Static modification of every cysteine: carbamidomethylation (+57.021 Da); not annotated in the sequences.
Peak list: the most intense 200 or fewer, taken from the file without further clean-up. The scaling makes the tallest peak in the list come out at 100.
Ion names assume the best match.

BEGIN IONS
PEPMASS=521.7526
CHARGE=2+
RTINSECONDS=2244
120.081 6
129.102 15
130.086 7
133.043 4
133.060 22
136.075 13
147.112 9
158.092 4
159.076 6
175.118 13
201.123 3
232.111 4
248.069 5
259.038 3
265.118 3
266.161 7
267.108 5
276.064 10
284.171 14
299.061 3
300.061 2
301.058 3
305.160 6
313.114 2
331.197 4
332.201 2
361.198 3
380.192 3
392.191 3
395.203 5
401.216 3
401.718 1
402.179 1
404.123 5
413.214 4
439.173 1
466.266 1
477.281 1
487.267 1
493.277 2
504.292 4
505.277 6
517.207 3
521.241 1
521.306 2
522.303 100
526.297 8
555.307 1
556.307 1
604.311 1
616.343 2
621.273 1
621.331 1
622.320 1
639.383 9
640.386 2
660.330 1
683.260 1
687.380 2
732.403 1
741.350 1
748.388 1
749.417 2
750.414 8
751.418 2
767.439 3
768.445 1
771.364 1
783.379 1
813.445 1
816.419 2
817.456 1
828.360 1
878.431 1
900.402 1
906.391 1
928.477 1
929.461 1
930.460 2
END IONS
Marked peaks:
- y1-H2O, 129.102
- y1-NH3, 130.086
- C(cam) immonium, 133.043
- y1, 147.112
- a2, 248.069
- y2-H2O, 266.161
- b2, 276.064
- y2, 284.171
- internal LEH, 380.192
- y3-H2O, 395.203
- internal CQL, 402.179
- b3, 404.123
- y3, 413.214
- internal LLEH, 493.277
- b4, 517.207
- y4, 526.297
- y5, 639.383
- y5 13C, 640.386
- y6-NH3, 750.414
- y6-NH3 13C, 751.418
- y6, 767.439
- y6 13C, 768.445
Peptide call: DCQLLEHK
Match confidence: confident, 99%
PTMs: only the fixed ones
Calculated monoisotopic mass: 1041.4913 Da
Precursor error: -0.7 ppm
Explained intensity: 33%
Cleavages seen: 6 of 7
Measured neutral mass: 1041.491 Da
Order not fixed by the main ion series: D1-C2
Further peaks fit a co-eluting peptide: LNEALQAER (2+), giving y1 175.118, y5 616.343, y6 687.380, y7 816.419, y8 930.460

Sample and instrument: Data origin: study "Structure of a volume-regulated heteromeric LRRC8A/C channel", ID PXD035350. Species listed for the study: Homo sapiens and Mus musculus. Protein digestion was performed with trypsin. Acquisition instrument: Orbitrap Exploris 480.